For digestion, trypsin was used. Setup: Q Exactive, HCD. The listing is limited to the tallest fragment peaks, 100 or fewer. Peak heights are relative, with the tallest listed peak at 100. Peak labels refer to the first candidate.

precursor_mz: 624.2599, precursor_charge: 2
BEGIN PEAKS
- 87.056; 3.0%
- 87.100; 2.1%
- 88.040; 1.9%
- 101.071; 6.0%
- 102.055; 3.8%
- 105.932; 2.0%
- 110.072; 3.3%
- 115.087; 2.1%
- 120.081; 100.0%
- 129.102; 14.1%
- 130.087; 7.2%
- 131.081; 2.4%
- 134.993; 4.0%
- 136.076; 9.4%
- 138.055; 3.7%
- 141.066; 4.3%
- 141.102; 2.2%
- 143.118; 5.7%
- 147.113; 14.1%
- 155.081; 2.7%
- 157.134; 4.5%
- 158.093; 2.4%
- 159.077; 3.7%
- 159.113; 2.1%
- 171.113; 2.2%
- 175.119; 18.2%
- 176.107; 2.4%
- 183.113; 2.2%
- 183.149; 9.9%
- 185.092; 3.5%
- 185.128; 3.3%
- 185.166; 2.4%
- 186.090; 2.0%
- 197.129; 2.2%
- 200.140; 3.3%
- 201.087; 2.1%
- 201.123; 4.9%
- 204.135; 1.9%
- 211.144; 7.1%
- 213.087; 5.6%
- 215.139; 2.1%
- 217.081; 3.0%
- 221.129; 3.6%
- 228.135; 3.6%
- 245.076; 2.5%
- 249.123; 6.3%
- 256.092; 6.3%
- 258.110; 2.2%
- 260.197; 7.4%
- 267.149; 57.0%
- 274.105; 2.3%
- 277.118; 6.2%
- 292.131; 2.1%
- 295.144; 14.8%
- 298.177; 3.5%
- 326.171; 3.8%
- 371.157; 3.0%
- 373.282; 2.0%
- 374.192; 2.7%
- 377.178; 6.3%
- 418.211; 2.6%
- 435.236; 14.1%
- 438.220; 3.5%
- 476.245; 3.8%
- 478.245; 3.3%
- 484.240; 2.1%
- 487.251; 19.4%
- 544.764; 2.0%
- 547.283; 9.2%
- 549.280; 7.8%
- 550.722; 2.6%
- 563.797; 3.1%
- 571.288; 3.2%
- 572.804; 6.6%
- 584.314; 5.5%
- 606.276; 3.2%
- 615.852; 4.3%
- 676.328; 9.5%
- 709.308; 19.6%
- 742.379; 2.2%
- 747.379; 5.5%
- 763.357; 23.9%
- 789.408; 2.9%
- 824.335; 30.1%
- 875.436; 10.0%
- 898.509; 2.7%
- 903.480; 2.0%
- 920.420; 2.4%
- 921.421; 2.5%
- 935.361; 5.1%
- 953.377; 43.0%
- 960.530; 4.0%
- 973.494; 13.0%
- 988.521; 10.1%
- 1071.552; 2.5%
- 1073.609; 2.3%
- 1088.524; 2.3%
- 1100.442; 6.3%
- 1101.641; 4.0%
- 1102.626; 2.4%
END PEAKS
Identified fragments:
175.119 → y1 +R
435.236 → y3 +PY
549.280 → y4 +N
709.308 → y5 +C[Carbamidomethyl]
824.335 → y6 +N[Deamidated]
953.377 → y7 +E
1100.442 → y8 +F
550.722 → y8++
295.144 → b2 +FF
158.093 → y1-NH3
418.211 → y3-NH3
935.361 → y7-H2O
267.149 → a2
217.081 → internal-EN[Deamidated]-CO
245.076 → internal-EN[Deamidated]
249.123 → internal-FE-CO
277.118 → internal-FE
87.056 → N immonium
102.055 → E immonium
120.081 → F immonium
136.076 → Y immonium
Proposed sequence: FFEN[Deamidated]C[Carbamidomethyl]NPYR
Confidence in the match: 99%
Molecular formula: C56H74N14O17S | Calculated monoisotopic mass: 1246.5077 Da | Error: -2.0 ppm | Explained intensity: 49% | Cleavages seen: 7 of 8 | Observed mass: 1246.505 Da | Residues the ladder does not order: P7-Y8